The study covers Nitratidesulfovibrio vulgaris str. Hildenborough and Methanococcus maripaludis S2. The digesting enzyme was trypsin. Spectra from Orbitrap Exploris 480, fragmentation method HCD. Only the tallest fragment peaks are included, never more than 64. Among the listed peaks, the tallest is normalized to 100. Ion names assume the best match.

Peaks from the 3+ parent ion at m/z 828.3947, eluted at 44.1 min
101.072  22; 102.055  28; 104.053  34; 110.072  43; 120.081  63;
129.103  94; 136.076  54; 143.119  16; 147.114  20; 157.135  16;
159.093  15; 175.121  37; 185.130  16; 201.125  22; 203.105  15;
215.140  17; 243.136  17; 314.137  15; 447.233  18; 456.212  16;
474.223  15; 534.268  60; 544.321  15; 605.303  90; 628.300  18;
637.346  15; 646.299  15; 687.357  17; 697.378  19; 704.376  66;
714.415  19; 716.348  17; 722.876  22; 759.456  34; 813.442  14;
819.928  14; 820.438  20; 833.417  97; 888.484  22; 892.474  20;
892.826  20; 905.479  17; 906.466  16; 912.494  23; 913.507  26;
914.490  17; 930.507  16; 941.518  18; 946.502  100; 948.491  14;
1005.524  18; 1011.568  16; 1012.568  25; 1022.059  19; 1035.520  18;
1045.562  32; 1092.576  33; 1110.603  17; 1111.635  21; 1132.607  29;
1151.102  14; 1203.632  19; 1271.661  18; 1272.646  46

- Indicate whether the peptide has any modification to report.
  Negative.

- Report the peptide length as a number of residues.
  A total of 24 residues.

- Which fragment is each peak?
    175.121 y1
  447.233 y4
  534.268 y5
  605.303 y6
  704.376 y7
  833.417 y8
  946.502 y9
  1045.562 y10
  1132.607 y11
  1203.632 y12
  203.105 b2
  474.223 b5
  646.299 b7
  687.357 y7-NH3
  716.348 y14-NH3^2+
  314.137 b3-H2O
  456.212 b5-H2O
  628.300 b7-H2O
  102.055 imm(E)
  104.053 imm(M)

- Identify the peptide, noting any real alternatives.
  TTEAATAMEEMNASVLEVASNASR
Estimated probability: 0.99

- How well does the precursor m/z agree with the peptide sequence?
  Taking 828.3845 as the calculated m/z, the error equals +12.4 ppm.

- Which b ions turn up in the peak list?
  b2, b5 and b7.

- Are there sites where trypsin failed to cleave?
  No.

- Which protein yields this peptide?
  Methyl-accepting chemotaxis protein, putative (DVU_2309, Q729P1, Nitratidesulfovibrio vulgaris), residues 450 to 473.